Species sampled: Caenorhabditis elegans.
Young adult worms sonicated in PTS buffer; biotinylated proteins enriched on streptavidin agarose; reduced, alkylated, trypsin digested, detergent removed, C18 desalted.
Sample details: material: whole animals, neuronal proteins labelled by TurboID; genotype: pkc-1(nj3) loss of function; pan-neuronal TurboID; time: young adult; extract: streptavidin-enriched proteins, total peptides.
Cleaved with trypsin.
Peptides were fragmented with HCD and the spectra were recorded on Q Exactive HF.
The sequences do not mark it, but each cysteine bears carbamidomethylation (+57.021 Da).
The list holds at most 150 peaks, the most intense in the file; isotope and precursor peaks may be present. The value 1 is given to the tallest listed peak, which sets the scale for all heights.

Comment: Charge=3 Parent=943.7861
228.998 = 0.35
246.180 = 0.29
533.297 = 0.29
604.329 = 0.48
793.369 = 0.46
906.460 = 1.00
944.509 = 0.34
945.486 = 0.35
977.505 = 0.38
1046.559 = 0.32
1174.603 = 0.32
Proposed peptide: KDDYSALLASDDVDFGATQNVATGEVK
Confidence: fairly high
Formula: C121H189N31O47
Residues the ladder does not order: K1-L7, S10-F15, G16-A17, Q19-V21, T23-E25, V26-K27
Fragment ions: y2 246.180, y5 533.297, y6 604.329, b7 793.369, b8 906.460, y9 945.486, b9 977.505, y10 1046.559, y12 1174.603